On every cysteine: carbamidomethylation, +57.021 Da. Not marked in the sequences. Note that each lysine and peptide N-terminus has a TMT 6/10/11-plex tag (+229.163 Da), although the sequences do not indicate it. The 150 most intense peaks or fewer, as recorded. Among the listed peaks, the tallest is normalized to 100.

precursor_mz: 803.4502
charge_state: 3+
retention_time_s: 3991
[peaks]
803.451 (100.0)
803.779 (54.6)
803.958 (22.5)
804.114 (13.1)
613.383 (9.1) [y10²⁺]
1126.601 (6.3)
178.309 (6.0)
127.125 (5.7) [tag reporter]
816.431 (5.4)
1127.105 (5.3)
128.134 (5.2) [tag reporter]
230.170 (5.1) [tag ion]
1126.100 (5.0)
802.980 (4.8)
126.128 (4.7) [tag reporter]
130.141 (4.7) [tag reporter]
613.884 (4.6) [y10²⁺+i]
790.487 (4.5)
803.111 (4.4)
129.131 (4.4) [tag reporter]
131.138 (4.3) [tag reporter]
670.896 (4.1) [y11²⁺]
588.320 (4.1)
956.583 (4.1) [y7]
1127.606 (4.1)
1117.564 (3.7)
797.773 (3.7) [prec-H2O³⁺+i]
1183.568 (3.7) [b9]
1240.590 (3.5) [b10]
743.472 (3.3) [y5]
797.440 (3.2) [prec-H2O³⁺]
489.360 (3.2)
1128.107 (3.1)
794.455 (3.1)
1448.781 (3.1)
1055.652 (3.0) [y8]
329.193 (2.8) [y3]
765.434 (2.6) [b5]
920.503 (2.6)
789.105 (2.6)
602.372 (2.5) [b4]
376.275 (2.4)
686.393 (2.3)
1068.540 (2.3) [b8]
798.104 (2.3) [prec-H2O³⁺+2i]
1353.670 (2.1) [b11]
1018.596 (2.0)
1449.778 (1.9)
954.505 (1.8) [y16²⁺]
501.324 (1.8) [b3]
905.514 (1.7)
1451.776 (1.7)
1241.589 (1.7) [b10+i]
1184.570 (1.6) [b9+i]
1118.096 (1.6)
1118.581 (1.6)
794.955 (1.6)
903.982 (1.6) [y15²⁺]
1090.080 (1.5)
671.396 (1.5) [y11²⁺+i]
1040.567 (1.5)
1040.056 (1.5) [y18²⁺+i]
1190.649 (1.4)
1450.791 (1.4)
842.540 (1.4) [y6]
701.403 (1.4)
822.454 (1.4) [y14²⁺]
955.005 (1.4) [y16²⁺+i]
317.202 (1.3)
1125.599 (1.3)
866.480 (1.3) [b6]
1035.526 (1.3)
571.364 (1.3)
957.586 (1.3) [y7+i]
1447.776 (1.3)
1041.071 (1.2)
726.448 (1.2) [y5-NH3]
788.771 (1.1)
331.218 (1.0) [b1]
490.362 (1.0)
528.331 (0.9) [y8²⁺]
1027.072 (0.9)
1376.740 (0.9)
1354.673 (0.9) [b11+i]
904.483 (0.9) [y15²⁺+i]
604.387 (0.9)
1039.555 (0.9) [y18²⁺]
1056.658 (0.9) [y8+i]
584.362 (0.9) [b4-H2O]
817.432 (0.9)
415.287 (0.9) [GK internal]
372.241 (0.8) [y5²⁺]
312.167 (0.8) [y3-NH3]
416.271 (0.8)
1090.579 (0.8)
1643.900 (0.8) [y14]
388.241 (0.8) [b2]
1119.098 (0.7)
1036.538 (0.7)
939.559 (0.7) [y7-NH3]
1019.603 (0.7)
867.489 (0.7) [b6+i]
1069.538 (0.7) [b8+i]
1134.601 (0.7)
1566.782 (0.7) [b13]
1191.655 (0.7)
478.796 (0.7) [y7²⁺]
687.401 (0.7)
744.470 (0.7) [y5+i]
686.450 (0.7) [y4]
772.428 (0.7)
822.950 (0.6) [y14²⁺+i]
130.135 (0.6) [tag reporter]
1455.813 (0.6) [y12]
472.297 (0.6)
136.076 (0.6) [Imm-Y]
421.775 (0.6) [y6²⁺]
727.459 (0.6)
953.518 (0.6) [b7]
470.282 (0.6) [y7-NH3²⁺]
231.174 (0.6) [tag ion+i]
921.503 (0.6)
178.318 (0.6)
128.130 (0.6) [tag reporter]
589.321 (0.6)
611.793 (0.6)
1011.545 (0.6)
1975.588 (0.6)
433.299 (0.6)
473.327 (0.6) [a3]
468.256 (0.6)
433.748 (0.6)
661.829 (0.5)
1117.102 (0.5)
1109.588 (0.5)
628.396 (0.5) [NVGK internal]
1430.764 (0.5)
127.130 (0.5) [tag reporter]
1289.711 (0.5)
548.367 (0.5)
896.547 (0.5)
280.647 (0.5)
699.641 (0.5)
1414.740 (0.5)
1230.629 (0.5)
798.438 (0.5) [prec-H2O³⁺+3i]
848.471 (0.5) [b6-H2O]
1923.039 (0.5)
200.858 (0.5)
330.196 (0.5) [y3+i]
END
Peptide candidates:
1) TGLTYTSDDGLVNVGKPGR (good, 90%)
Mods: only the fixed ones
Calculated mass: 2407.3113 Da
Precursor error: +7.3 ppm
Explained intensity: 30%
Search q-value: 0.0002

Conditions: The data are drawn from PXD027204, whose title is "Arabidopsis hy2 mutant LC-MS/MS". The analysed material came from Arabidopsis thaliana. Conditions of this sample: strain: Col-4; material: seedlings; genotype: wild type; medium: half-strength Murashige and Skoog, 1% sucrose, agar; fraction: 5. Proteins were proteolysed with trypsin. Fragmentation was carried out by HCD, with Orbitrap Fusion Lumos as the instrument.